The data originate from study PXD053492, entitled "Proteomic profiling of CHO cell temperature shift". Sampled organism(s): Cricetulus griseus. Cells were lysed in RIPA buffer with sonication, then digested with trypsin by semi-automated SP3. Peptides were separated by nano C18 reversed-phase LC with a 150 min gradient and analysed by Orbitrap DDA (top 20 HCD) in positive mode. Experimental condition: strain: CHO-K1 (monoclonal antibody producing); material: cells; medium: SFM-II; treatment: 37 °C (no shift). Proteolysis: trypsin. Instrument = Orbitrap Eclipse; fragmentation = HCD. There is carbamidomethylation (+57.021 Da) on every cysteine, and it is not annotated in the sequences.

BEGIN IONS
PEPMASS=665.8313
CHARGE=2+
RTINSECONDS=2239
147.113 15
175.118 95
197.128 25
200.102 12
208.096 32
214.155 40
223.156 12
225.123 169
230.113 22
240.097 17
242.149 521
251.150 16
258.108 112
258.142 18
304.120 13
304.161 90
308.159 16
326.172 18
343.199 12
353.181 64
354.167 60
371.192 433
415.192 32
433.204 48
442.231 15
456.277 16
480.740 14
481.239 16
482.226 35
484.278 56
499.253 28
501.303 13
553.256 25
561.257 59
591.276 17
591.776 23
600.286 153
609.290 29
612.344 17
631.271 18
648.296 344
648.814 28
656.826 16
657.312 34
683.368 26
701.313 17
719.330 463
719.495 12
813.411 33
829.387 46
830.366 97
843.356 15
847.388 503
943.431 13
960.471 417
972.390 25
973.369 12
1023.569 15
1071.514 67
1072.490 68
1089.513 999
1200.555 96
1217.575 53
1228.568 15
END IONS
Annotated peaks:
y(1)+ +R 175.118
y(2)+ +E 304.161
y(3)+ +E 433.204
y(4)+ +Q 561.257
y(5)+ +S 648.296
y(6)+ +A 719.330
y(7)+ +Q 847.388
y(8)+ +L 960.471
y(8)++ 480.740
y(9)+ +E 1089.513
y(10)+ +Q 1217.575
y(10)++ 609.290
b(2)+ +IQ 242.149
b(3)+ +E 371.192
b(4)+ +L 484.278
b(6)+ +QA 683.368
y(3)-H2O+ 415.192
y(5)-NH3+ 631.271
y(6)-H2O+ 701.313
y(7)-NH3+ 830.366
y(9)-H2O+ 1071.514
y(9)-NH3+ 1072.490
y(10)-NH3+ 1200.555
y(10)-H2O++ 600.286
b(2)-NH3+ 225.123
b(3)-H2O+ 353.181
b(3)-NH3+ 354.167
a(2)+ 214.155
a(3)+ 343.199
a(4)+ 456.277
precursor-H2O++ 656.826
precursor-NH3++ 657.312
internal QA 200.102
internal QE-CO 230.113
internal QE-H2O 240.097
internal QE 258.108
internal ELQA 442.231
internal QELQ 499.253
y(8)++ iso1 481.239
Possible identities:
1) IQELQASQEER, probability 99%
Modified residues: none; Elemental formula: C54H91N17O22; Monoisotopic mass: 1329.6525 Da; Precursor mass error: -3.3 ppm; Observed mass: 1329.648 Da; Stretches of unproven order: none